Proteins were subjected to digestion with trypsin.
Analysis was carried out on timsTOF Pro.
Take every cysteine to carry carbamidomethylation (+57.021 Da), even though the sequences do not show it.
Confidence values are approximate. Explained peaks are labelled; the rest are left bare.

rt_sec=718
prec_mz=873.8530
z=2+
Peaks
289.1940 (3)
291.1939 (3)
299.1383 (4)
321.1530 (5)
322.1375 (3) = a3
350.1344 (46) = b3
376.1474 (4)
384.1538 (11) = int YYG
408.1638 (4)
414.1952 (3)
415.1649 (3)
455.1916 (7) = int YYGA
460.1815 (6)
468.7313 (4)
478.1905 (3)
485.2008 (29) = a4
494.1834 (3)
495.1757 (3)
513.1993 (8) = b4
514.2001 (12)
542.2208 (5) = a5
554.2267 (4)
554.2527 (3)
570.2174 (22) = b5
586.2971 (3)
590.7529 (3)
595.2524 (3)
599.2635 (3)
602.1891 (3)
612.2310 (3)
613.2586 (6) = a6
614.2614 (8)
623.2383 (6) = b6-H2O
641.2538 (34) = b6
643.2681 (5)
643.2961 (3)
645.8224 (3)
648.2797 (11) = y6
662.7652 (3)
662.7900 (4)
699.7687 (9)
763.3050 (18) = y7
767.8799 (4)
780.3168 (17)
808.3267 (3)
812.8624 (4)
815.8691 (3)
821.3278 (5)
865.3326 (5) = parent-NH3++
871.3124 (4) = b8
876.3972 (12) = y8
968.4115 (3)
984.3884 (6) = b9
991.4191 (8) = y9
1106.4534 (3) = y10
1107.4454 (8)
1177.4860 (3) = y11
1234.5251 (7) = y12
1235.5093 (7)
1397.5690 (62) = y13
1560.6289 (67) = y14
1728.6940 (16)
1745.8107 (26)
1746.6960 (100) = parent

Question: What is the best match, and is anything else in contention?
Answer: GEYYGADDLDDDEAAK [high]

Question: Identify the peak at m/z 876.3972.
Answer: Identity of m/z 876.3972: y8 - the last 8 residues (LDDDEAAK), charge 1+.